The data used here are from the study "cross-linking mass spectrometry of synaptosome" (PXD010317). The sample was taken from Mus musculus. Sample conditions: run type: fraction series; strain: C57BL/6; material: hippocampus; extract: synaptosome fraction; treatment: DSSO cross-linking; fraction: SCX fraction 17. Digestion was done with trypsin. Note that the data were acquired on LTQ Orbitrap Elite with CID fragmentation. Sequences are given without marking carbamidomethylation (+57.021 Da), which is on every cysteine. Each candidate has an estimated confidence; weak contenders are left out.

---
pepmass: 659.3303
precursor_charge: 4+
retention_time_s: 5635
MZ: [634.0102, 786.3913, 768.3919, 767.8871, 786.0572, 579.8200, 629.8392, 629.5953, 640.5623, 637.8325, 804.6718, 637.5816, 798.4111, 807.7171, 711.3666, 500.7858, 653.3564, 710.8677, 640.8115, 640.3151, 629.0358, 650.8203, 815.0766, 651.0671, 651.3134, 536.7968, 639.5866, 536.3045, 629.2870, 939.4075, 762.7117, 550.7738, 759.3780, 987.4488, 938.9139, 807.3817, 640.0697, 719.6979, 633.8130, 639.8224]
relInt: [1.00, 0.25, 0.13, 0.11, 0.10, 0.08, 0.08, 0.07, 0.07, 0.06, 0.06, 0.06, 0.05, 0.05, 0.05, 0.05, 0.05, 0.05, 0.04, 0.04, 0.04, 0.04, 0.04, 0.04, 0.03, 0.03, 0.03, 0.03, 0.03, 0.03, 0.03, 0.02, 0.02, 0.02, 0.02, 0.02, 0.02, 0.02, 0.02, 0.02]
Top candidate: LTGFHETSNINDFSAGVANRGASIR, 90%
Molecular formula: C112H176N36O38
Monoisotopic mass: 2633.2946 Da
Bonds covered: 9 of 24
Neutral mass: 2633.292 Da
Interpreted peaks:
500.7858 → y10++
536.3045 → y11++
550.7738 → b10++
579.8200 → y12++
653.3564 → y13++
710.8677 → y14++
711.3666 → y14++ isotope
759.3780 → y15-NH3++
767.8871 → y15++
768.3919 → y15++ isotope
786.3913 → b7
807.3817 → y23+++
807.7171 → y23+++ isotope
987.4488 → b9